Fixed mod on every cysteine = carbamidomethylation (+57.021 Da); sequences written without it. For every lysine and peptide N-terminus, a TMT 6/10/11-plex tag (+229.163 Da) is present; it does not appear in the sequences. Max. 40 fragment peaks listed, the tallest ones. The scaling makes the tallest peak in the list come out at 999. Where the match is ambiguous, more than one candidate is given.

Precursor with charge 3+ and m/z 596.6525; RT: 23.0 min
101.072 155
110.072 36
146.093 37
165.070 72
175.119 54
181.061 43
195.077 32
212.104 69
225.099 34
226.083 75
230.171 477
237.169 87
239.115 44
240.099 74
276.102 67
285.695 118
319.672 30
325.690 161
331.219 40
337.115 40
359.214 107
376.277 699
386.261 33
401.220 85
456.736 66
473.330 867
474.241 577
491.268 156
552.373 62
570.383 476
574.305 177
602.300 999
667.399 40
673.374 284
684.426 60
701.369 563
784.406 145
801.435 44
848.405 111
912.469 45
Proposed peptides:
1) EDQVM[Oxidation]QQNPPK (prob. 99%)
Modified residues: oxidation on M5 | Chemical formula: C70[13C]8H128N18[15N]2O25S | Explained intensity: 85% | Bonds covered: 9 of 10 | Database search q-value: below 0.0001 | Measured neutral mass: 1786.936 Da
Assignments:
immonium Q: 101.072
internal NP: 212.104
whole tag: 230.171
y2^2: 237.169
internal M[Oxidation]Q: 276.102
y3^2: 285.695
a1: 331.219
b1: 359.214
y1: 376.277
y2: 473.330
b2: 474.241
y3-H2O: 552.373
y3: 570.383
a3: 574.305
b3: 602.300
y4-NH3: 667.399
a4: 673.374
y4: 684.426
b4: 701.369
b5-CH4SO: 784.406
b5: 848.405
b6-CH4SO: 912.469

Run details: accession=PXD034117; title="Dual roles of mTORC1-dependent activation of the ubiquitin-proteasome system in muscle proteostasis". This one is from Mus musculus. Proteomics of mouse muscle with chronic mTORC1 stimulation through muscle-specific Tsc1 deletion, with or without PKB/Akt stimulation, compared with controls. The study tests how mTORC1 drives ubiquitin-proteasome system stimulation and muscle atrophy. Sample details: material: skeletal muscle. Protease: trypsin. The mass spectrometer used for acquisition was Q Exactive HF.